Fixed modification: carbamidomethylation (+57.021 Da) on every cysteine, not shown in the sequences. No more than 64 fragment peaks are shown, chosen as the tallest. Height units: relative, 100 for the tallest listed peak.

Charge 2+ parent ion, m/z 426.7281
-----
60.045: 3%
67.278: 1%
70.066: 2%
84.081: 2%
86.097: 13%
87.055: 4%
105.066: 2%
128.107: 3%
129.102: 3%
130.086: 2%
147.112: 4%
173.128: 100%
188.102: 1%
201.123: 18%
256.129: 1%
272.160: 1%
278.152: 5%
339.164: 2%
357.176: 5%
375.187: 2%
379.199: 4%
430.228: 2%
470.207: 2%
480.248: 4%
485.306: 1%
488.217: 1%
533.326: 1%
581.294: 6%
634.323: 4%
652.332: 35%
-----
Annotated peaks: 147.112 is y1 +K, 278.152 is y2 +M, 379.199 is y3 +T, 480.248 is y4 +T, 581.294 is y5 +T, 652.332 is y6 +A, 201.123 is b2 +SI, 272.160 is b3 +A, 129.102 is y1-H2O, 130.086 is y1-NH3, 634.323 is y6-H2O, 60.045 is a1, 173.128 is a2, 375.187 is internal-ATTT, 84.081 is Imm-K-NH3, 86.097 is Imm-L/I
First choice: SIATTTMK
Probability: 99%
Also possible: none in contention
Molecular formula: C35H65N9O13S; Precursor error: -0.7 ppm; Explained intensity: 88%; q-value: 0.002; Measured neutral mass: 851.442 Da; Order taken from the database: S1-I2

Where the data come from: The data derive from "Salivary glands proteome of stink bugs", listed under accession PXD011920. Comparative proteomics of salivary glands from two phytophagous stink bugs, the invasive brown marmorated stink bug and the native southern green stink bug, to characterise salivary proteins potentially involved in plant-insect interactions. Salivary glands were dissected from mature females of each species and analysed by LC-MS/MS. Experimental condition: material: salivary glands (mature females); extract: soluble protein, trypsin digest. The protease here was trypsin. Measurements were performed with Q Exactive Plus as the instrument.